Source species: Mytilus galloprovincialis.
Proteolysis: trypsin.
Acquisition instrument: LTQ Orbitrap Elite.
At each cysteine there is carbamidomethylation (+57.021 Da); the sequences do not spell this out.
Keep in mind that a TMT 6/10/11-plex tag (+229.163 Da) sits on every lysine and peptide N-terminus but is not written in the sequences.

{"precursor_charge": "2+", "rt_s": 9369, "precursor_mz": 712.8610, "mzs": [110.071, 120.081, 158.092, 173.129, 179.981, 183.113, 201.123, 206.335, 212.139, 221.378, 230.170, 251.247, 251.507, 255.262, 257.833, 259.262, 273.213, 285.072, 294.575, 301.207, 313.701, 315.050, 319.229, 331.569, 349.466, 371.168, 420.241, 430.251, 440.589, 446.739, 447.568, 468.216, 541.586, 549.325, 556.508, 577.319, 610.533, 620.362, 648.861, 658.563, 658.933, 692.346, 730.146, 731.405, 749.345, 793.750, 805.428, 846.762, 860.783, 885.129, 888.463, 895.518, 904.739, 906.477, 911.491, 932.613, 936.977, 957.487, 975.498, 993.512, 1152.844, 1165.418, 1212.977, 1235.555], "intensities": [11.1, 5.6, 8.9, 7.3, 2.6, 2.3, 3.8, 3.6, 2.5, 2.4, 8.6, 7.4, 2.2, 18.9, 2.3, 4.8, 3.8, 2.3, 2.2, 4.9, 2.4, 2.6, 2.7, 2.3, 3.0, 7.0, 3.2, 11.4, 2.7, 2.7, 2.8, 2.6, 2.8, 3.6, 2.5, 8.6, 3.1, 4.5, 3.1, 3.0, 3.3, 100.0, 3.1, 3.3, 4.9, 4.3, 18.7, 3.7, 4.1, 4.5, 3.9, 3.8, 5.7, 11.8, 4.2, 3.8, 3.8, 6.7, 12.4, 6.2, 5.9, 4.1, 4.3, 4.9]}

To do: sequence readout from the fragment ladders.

With a charge of 2+, the precursor at m/z 712.8610 amounts to 1423.707 Da as a neutral molecule.

b ladder, starting at 1.007 for a proton, read from the N-terminus:
b1 301.207: +300.200 = A with the terminal +229.16
b2 430.251: +129.044 = E
b3 577.319: +147.068 = F
b4 692.346: +115.027 = D
b5 805.428: +113.082 = L/I
b6 906.477: +101.049 = T
b7 993.512: +87.035 = S
Spacing between the final b ion and MH+ minus water: 413.19 = a gap, left open

That gives AEFDLTS{413.19}; these steps do not settle the rest. I and L are not distinguished.

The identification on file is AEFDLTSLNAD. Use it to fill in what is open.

413.19 = LNAD (calculated 413.191)
Calculated mass 1423.703 Da; observed 1423.707 Da.

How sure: firm
What each peak is: 692.35: b4, 805.43: b5, 975.50: b7-H2O, 906.48: b6, 430.25: b2, 577.32: b3, 230.17: cleaved tag, 173.13: SL-CO internal, 993.51: b7, 120.08: imm. F, 301.21: b1, 888.46: b6-H2O, 201.12: SL internal, 273.21: a1, 549.33: a3, 183.11: SL-H2O internal